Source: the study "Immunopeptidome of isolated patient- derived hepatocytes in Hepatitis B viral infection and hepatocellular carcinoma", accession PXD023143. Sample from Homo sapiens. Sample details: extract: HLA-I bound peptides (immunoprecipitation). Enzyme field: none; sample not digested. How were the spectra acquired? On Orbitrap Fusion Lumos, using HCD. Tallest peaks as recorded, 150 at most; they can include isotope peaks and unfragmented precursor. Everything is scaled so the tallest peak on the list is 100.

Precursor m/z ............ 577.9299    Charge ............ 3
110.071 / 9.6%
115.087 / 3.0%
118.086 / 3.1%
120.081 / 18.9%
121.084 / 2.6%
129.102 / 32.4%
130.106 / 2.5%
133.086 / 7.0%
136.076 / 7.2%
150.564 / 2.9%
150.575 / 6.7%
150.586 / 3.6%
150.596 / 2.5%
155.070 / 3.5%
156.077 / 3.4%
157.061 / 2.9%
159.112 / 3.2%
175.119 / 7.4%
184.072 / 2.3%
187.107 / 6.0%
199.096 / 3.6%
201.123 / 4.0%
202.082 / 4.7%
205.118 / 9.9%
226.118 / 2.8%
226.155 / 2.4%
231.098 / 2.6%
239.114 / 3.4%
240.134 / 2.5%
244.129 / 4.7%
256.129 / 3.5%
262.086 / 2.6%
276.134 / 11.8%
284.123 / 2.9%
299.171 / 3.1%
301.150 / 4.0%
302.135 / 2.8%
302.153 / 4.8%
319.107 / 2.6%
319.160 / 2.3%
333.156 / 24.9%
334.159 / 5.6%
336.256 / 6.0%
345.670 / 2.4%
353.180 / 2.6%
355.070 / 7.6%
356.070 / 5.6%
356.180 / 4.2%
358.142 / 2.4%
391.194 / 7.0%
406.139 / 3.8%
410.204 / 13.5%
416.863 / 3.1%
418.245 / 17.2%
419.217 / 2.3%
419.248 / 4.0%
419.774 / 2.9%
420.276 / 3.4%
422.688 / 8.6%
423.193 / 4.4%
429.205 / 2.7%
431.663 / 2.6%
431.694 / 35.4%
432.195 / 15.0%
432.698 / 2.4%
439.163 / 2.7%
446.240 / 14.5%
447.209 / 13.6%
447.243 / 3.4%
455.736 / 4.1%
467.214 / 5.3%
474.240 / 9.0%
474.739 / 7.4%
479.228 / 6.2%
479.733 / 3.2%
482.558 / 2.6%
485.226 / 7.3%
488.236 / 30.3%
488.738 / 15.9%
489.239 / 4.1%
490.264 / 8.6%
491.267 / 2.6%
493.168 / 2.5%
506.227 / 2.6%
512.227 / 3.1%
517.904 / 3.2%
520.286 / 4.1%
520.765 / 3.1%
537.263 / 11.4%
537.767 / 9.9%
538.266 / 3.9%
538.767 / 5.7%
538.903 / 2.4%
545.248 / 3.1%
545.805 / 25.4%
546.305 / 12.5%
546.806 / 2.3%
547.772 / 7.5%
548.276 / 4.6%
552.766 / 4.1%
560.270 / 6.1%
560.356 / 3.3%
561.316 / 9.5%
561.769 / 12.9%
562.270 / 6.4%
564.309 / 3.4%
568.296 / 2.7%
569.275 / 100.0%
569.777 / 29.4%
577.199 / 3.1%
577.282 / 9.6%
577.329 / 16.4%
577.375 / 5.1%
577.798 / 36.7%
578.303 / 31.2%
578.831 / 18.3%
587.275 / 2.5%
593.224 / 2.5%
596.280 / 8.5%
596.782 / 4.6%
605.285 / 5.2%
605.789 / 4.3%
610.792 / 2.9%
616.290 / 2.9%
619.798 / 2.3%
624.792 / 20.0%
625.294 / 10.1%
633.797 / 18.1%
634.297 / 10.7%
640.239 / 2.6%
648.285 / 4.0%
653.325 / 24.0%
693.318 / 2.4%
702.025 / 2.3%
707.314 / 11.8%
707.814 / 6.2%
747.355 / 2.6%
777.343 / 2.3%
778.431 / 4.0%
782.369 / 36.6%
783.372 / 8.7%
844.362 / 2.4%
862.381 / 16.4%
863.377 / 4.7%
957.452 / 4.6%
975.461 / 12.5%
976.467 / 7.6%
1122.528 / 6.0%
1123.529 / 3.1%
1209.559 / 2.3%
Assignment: HTAHVGSGDLFSGM[+15.9949]NSV (almost certain)
Calculated monoisotopic mass: 1730.7682 Da
Precursor error: -0.2 ppm
From protein: CDC42 small effector protein 2 (CDC42SE2, Q9NRR3)
Location: 37-53
Taxon: Homo sapiens
Neutral mass: 1730.768 Da
Peak assignments:
118.086,y1
205.118,y2
319.160,y3
239.114,b2
447.209,b4
302.153,b6++
345.670,b7++
747.355,b8
862.381,b9
431.694,b9++
975.461,b10
488.236,b10++
1122.528,b11
561.769,b11++
1209.559,b12
605.285,b12++
633.797,b13++
707.314,b14++
187.107,y2-H2O
301.150,y3-H2O
302.135,y3-NH3
593.224,y6-NH3
693.318,y7-CH4SO
844.362,b9-H2O
422.688,b9-H2O++
957.452,b10-H2O
479.228,b10-H2O++
552.766,b11-H2O++
596.280,b12-H2O++
624.792,b13-H2O++
419.217,a4
184.072,internal-GSG-H2O
202.082,internal-GSG
226.118,internal-VGS-H2O
244.129,internal-VGS
319.107,internal-GM[+15.9949]N
406.139,internal-SGM[+15.9949]N
439.163,internal-FSGM[+15.9949]
110.071,immonium H
120.081,immonium F
121.084,immonium F 13C
423.193,b9-H2O++ 13C
432.195,b9++ 13C
432.698,b9++ 13C2
479.733,b10-H2O++ 13C
488.738,b10++ 13C
489.239,b10++ 13C2
562.270,b11++ 13C
596.782,b12-H2O++ 13C
605.789,b12++ 13C
625.294,b13-H2O++ 13C
634.297,b13++ 13C
707.814,b14++ 13C
863.377,b9 13C
976.467,b10 13C
1123.529,b11 13C